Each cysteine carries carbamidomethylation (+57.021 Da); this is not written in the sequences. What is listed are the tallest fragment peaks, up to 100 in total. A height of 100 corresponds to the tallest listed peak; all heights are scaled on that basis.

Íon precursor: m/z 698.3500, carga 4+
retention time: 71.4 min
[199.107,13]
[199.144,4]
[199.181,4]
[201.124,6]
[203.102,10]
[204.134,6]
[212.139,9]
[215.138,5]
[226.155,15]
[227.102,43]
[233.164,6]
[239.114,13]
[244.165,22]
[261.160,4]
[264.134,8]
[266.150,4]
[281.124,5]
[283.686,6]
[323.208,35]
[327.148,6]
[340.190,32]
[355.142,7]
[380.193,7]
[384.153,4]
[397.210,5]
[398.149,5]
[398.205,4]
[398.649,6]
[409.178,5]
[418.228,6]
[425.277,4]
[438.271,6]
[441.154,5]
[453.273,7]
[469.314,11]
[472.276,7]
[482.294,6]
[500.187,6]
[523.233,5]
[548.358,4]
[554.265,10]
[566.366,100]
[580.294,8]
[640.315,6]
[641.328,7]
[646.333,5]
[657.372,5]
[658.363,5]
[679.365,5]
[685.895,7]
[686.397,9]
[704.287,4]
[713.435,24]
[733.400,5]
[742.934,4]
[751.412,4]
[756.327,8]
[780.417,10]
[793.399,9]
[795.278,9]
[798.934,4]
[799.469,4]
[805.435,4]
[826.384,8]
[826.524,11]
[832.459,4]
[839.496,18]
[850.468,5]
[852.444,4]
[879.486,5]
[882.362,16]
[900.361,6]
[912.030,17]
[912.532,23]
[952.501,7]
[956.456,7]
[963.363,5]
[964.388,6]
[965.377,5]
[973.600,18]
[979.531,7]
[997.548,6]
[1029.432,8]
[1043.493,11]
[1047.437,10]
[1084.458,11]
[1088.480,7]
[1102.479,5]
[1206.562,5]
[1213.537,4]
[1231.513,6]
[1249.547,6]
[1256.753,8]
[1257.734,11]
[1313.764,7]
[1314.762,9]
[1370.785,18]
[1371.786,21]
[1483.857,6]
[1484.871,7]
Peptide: (ac)-CVECPPCPAPPVAGPSVFLFPPKPK (90%)
Elemental formula: C129H196N30O33S3
Monoisotopic mass: 2789.3743 Da
Residues the ladder does not order: C1-A9, V12-A13, P15-V17, P22-K23, P24-K25
Identified fragments: y2 +PK = 244.165; y4 +PK = 469.314; y5 +P = 566.366; y5++ = 283.686; y6 +F = 713.435; y7 +L = 826.524; y8 +F = 973.600; y11 +PSV = 1256.753; y12 +G = 1313.764; y12++ = 657.372; y14 +VA = 1483.857; y16++ +PP = 839.496; y2-H2O = 226.155; int(PAP) = 266.150; int(PPK) = 323.208; int(CPP) = 355.142; int(PPCPA) = 523.233; y12 iso1 = 1314.762; y14 iso1 = 1484.871

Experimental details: Species: Homo sapiens. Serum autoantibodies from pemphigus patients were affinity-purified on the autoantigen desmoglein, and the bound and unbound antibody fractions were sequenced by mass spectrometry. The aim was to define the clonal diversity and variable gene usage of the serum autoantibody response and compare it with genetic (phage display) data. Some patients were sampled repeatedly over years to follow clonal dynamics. Sample conditions: material: serum antibodies; clinical group: pemphigus; extract: desmoglein affinity column unbound fraction; method: LC-MS/MS, Q Exactive Plus. Fragmentation was done with HCD.